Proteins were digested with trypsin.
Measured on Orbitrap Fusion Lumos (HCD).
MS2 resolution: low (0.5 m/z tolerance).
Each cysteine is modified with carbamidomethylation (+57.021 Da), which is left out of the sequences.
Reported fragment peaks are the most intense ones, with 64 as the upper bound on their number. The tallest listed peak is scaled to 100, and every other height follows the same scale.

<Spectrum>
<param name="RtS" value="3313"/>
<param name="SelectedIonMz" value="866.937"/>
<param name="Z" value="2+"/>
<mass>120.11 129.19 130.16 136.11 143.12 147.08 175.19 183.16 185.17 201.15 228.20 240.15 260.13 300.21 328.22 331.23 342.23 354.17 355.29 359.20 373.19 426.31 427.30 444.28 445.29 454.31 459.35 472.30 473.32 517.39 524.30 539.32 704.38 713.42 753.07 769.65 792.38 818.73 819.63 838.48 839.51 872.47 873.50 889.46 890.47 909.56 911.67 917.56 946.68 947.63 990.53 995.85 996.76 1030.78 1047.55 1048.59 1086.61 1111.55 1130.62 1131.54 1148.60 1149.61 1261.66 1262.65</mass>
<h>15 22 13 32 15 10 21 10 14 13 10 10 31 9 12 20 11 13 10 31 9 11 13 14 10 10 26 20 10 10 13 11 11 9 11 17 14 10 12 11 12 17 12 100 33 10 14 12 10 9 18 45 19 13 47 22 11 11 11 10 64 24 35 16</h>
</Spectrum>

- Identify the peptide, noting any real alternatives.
  SGDVILTGTPPGVGCFR
Conf.: 99%
Could also be: none in contention

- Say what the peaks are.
  175.19 y1 | 539.32 y4 | 792.38 y7 | 889.46 y8 | 990.53 y9 | 1047.55 y10 | 524.30 y10++ | 1148.60 y11 | 1261.66 y12 | 260.13 b3 | 359.20 b4 | 472.30 b5 | 872.47 y8-NH3 | 1130.62 y11-H2O | 454.31 b5-H2O | 331.23 a4 | 444.28 a5 | 120.11 immonium F | 873.50 y8-NH3 isotope | 890.47 y8 isotope | 1048.59 y10 isotope | 1149.61 y11 isotope | 1262.65 y12 isotope

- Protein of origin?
  Fumarylacetoacetase-like C-terminal domain-containing protein (A0A913X7N1), residues 243 to 259.